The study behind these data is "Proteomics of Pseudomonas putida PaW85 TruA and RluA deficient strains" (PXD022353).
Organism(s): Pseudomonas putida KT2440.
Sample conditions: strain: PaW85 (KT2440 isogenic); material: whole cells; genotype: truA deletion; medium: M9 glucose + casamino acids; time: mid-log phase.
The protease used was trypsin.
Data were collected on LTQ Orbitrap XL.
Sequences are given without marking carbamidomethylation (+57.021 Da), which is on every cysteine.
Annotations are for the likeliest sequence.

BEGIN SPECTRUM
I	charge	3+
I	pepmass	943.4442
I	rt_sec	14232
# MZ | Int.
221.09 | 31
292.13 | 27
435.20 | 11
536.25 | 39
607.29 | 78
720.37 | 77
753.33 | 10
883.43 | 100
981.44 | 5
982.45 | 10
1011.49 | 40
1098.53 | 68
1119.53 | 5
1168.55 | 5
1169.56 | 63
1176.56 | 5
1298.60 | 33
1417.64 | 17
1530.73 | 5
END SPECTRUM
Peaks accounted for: 435.20 (y3 +MER); 536.25 (y4 +T); 607.29 (y5 +A); 720.37 (y6 +I); 883.43 (y7 +Y); 1011.49 (y8 +Q); 1098.53 (y9 +S); 1169.56 (y10 +A); 1298.60 (y11 +E); 1119.53 (y20++); 221.09 (b2 +GY); 292.13 (b3 +A); 1417.64 (b13); 1530.73 (b14 +L)
Candidate peptides:
* GYAWLDTGTHDSLLEASQYIATMER: 0.99
Chemical formula: C124H186N32O42S
Precursor mass error: -0.5 ppm
Cleavages seen: 13 of 24
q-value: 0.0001
From protein: Glucose-1-phosphate thymidylyltransferase (rfbA, Q88LZ3)
Protein positions: 220-244
Organism: Pseudomonas putida
Order taken from the database: G1-Y2, W4-L5, D6-L13, M23-R25